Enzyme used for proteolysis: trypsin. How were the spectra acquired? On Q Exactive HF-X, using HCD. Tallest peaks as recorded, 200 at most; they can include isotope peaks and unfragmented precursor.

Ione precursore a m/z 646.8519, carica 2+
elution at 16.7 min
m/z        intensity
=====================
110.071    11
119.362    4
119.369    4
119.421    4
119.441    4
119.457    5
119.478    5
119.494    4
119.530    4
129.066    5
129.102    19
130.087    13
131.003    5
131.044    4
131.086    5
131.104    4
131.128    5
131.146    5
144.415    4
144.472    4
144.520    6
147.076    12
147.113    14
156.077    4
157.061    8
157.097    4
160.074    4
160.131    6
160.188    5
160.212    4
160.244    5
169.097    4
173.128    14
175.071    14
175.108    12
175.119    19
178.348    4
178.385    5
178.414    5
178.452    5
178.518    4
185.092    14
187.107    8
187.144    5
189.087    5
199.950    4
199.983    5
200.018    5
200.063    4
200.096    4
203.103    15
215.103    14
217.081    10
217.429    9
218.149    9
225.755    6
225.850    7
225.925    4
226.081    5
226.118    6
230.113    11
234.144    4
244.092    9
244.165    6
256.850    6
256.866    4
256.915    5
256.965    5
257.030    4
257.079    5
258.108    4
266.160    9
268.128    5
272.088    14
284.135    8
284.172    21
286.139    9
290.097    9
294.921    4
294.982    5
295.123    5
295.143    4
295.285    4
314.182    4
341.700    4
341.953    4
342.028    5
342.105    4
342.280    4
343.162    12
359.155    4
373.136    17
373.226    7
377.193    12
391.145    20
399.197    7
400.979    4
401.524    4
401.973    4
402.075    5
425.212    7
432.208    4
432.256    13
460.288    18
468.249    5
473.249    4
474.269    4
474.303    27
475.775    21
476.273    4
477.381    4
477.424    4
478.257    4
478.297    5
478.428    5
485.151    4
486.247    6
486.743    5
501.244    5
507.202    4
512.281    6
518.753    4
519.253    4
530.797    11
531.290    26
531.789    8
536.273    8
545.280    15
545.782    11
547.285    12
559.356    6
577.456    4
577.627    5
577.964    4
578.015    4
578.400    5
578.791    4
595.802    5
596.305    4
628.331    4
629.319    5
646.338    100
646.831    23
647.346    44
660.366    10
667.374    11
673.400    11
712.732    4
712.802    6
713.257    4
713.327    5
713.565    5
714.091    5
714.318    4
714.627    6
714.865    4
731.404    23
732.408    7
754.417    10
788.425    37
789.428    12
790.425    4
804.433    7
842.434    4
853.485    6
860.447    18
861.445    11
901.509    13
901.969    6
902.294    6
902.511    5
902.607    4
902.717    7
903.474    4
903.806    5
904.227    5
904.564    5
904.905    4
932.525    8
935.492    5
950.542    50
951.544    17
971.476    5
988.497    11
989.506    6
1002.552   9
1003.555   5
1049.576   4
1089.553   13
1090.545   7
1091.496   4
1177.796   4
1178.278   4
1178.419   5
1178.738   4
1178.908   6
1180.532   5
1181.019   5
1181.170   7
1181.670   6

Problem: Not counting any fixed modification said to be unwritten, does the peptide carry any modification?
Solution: Yes, record a diglycine remnant of ubiquitin on K6.

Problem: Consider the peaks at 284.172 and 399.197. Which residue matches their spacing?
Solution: That is a gap of 115.025, so it matches aspartate (D) (residue mass 115.027).

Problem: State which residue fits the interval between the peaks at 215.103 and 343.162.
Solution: It works out to 128.059, which fits glutamine (Q) (residue mass 128.059).

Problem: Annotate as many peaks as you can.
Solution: 147.113 (y1 +K), 284.172 (y2 +H), 399.197 (y3 +D), 512.281 (y4 +I), 754.417 (y5 +K[GG]), 853.485 (y6 +V), 950.542 (y7 +P), 475.775 (y7 2+), 215.103 (b2 +VD), 343.162 (b3 +Q), 129.102 (y1-H2O), 130.087 (y1-NH3), 266.160 (y2-H2O), 932.525 (y7-H2O), 530.797 (y8-H2O 2+), 531.290 (y8-NH3 2+), 187.107 (a2), 667.374 (int(PVK[GG]ID)), 804.433 (int(PVK[GG]IDH)), 110.071 (imm H), 476.273 (y7 2+ 13C), 531.789 (y8-NH3 2+ 13C), 951.544 (y7 13C)

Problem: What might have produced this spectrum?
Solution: VDQPVK[GG]IDHK
Probability correct: 0.99
Alternative assignments: none

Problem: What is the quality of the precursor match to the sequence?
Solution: Expected m/z 646.8515; deviation +0.6 ppm.

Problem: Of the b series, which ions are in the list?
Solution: b2 and b3.

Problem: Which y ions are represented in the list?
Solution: y1, y2, y3, y4, y5, y6 and y7.